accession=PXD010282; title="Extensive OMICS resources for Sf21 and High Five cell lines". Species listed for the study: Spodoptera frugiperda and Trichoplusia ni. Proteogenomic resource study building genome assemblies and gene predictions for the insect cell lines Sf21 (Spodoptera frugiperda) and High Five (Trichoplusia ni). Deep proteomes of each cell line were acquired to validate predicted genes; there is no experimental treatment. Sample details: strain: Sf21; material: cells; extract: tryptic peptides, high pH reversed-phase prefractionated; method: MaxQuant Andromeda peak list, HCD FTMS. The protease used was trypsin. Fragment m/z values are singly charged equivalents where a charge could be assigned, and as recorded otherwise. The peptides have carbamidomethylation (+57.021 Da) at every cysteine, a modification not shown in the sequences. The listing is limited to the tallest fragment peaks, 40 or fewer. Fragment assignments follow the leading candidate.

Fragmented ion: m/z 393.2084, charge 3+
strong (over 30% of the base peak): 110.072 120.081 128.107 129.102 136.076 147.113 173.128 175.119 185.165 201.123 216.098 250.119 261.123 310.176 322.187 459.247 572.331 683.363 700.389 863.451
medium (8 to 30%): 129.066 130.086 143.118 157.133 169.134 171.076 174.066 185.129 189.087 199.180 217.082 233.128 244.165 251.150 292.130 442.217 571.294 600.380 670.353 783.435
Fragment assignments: 175.119 = y1 +R, 322.187 = y2 +F, 459.247 = y3 +H, 572.331 = y4 +L, 700.389 = y5 +Q, 863.451 = y6 +Y, 201.123 = b2 +VT, 442.217 = y3-NH3, 683.363 = y5-NH3, 173.128 = a2, 216.098 = int. TN, 251.150 = int. LH, 292.130 = int. YQ, 110.072 = immonium H, 120.081 = immonium F, 136.076 = immonium Y
Suggested sequence: VTNYQLHFR 99%
Mods: none
Chemical formula: C54H80N16O14
Calculated monoisotopic mass: 1176.6040 Da
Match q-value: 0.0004
Neutral mass: 1176.603 Da
Residues the ladder does not order: V1-T2